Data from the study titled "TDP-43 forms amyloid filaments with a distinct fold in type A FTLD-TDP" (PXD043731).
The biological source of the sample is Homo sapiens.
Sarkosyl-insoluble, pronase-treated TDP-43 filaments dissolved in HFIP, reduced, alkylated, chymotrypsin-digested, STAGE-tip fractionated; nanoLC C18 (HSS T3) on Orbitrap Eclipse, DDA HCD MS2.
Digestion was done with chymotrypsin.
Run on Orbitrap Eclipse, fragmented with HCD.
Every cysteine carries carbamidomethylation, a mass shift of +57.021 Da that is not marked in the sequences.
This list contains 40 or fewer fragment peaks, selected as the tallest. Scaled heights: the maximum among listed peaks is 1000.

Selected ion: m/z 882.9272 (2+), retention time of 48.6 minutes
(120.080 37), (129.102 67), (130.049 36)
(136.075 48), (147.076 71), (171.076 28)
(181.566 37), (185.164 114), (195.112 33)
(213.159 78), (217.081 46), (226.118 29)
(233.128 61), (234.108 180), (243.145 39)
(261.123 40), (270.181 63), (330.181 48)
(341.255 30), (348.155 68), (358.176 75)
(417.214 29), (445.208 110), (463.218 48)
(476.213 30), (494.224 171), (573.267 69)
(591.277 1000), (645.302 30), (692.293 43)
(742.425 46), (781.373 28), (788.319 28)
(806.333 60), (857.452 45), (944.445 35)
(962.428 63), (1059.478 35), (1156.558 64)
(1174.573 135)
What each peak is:
147.08  y(1)
234.11  y(2)
494.22  y(4)
591.28  y(5)
213.16  b(2)
270.18  b(3)
742.43  b(7)
857.45  b(8)
1174.57  b(11)
130.05  y(1)-NH3
217.08  y(2)-NH3
476.21  y(4)-H2O
573.27  y(5)-H2O
1156.56  b(11)-H2O
185.16  a(2)
195.11  int PP
233.13  int PY-CO
243.15  int NK
261.12  int PY
348.16  int PYS
358.18  int PPY
445.21  int PPYS
136.08  imm. Y
Leading candidate: IVGVNKMDSTEPPYSQ
Assignment confidence: 99%
Other contenders: none
Mods: none
Elemental formula: C76H121N19O27S
Precursor mass error: -0.1 ppm
Explained intensity: 80%
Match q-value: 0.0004
Order not shown by the fragments: I1-V2, V4-M7, S9-E11, P13-Y14